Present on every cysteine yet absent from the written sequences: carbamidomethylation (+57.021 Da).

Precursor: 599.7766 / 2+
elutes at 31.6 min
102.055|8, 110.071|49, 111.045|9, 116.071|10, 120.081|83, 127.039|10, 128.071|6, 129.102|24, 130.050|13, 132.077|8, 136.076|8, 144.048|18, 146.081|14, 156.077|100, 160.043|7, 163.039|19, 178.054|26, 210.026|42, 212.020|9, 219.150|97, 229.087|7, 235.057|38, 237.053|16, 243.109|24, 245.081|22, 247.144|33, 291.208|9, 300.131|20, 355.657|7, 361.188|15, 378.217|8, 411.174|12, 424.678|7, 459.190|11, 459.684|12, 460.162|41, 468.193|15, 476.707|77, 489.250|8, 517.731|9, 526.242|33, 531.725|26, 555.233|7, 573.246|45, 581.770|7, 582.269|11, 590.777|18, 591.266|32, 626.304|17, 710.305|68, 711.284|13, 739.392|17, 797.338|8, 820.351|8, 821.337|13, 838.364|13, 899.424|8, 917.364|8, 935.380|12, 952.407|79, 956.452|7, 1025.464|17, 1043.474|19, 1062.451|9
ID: FVNQHLCGSH [99%]
Calculated monoisotopic mass: 1197.5349 Da; Error: +3.1 ppm; Explained intensity: 68%; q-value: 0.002; Precursor neutral mass: 1197.539 Da
Annotated peaks:
m/z 110.071: H immonium
m/z 120.081: F immonium
m/z 156.077: y1
m/z 219.150: a2
m/z 243.109: y2
m/z 247.144: b2
m/z 300.131: y3
m/z 355.657: y6²⁺
m/z 361.188: b3
m/z 411.174: y7-NH3²⁺
m/z 460.162: y4
m/z 468.193: y8-NH3²⁺
m/z 476.707: y8²⁺
m/z 489.250: b4
m/z 517.731: y9-NH3²⁺
m/z 526.242: y9²⁺
m/z 555.233: y5-H2O
m/z 573.246: y5
m/z 591.266: parent-NH3²⁺
m/z 626.304: b5
m/z 710.305: y6
m/z 739.392: b6
m/z 820.351: y7-H2O
m/z 821.337: y7-NH3
m/z 838.364: y7
m/z 899.424: b7
m/z 935.380: y8-NH3
m/z 952.407: y8
m/z 1025.464: b9-H2O
m/z 1043.474: b9

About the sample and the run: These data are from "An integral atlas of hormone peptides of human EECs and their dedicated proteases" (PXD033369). Sample: Homo sapiens. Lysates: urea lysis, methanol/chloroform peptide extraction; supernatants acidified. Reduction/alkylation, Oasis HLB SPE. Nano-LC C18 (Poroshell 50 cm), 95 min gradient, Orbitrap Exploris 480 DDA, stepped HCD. The sample: genotype: CPE knockout. A protease was not used on the sample before the peptides were measured. Acquisition was done on Orbitrap Exploris 480.